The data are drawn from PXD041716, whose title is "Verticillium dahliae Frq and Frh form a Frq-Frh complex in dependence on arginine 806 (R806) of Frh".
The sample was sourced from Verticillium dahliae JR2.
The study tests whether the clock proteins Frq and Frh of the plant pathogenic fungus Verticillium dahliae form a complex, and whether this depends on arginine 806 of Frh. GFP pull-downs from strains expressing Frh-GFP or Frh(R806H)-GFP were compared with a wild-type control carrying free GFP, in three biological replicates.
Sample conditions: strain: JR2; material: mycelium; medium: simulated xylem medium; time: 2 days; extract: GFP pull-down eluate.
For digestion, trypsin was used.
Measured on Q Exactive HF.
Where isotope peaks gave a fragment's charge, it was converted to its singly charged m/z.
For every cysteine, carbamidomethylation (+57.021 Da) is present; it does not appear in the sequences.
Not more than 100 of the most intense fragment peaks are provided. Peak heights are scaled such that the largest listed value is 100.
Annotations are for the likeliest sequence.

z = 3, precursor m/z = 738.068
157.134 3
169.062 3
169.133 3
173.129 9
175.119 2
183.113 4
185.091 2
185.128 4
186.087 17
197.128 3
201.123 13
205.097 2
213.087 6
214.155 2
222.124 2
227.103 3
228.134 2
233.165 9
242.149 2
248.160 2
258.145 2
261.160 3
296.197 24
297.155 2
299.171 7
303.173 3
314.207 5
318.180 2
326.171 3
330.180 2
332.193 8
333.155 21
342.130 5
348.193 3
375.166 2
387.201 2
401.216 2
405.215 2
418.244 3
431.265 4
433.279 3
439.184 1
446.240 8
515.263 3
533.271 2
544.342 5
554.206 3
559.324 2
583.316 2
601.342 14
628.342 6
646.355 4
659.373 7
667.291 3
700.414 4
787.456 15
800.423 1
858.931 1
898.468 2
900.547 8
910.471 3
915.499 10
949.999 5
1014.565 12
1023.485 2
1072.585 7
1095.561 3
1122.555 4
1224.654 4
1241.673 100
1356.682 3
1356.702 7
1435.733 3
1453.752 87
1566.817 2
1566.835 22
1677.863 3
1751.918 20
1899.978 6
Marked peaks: {"a2": 173.13, "b2-H2O": 183.11, "int(PD-CO)": 185.09, "int(GQ)": 186.09, "b2": 201.12, "int(FG)": 205.10, "int(PD)": 213.09, "int(QL-CO)": 214.16, "int(PE)": 227.10, "int(LF-CO)": 233.17, "int(QL)": 242.15, "y2-NH3": 258.15, "int(LF)": 261.16, "b3-H2O": 296.20, "int(GQL)": 299.17, "b3": 314.21, "int(LFG)": 318.18, "int(LPD)": 326.17, "int(SLF-H2O)": 330.18, "y3": 332.19, "int(FGQ)": 333.16, "int(DPE)": 342.13, "int(SLF)": 348.19, "int(SLFG)": 405.22, "y4": 431.27, "int(PDPE)": 439.18, "int(LFGQ)": 446.24, "y5": 544.34, "int(PDPED)": 554.21, "b6-H2O": 628.34, "b6": 646.36, "y6": 659.37, "int(PDPEDI)": 667.29, "y8": 900.55, "y17++": 950.00, "y11-NH3": 1224.65, "y11": 1241.67, "y12": 1356.70, "y13-H2O": 1435.73, "y13": 1453.75, "y14": 1566.84, "y15-NH3": 1677.86, "y16": 1751.92}
Peptide call: ISLFGQLPDPEDIKDIVGQK, secure
Mods: none
Elemental formula: C100H162N24O32
Calculated mass: 2211.1787 Da
Share of listed intensity explained: 77%
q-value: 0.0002
Protein: Elongation factor 2 (BJF96_g2398, A0A2J8CTE7)
Species: Verticillium dahliae
Measured neutral mass: 2211.182 Da
Termini: one end was not made by the enzyme